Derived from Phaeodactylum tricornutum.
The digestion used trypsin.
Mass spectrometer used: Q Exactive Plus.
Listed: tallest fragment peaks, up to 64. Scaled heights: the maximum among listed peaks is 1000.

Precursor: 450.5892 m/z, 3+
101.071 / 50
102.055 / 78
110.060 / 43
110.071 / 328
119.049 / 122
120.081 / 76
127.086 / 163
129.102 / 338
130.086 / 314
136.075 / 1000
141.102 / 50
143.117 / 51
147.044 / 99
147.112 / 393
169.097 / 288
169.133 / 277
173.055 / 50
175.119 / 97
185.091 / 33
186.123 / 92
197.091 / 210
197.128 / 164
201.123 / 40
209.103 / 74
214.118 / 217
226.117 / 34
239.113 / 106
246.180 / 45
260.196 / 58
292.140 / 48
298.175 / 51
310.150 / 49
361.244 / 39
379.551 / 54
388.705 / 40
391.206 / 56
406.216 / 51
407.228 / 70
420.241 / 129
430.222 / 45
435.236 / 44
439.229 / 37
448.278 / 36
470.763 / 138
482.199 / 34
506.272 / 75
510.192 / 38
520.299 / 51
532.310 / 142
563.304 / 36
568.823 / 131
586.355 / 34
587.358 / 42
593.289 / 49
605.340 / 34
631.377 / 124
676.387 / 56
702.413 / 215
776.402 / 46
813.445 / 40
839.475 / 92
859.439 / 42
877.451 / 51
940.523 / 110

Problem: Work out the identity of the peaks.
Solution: 147.112 (y1) | 260.196 (y2) | 361.244 (y3) | 532.310 (y5) | 631.377 (y6) | 702.413 (y7) | 839.475 (y8) | 420.241 (y8^2+) | 940.523 (y9) | 470.763 (y9^2+) | 520.299 (y10^2+) | 568.823 (y11^2+) | 379.551 (y11^3+) | 214.118 (b2) | 129.102 (y1-18) | 130.086 (y1-17) | 197.091 (b2-17) | 186.123 (a2) | 292.140 (internal THA-18) | 298.175 (internal PVT) | 310.150 (internal THA) | 435.236 (internal PVTH) | 506.272 (internal PVTHA) | 605.340 (internal PVTHAV) | 110.071 (imm(H))

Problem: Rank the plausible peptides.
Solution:
  VNPVTHAVGNTIK (99%)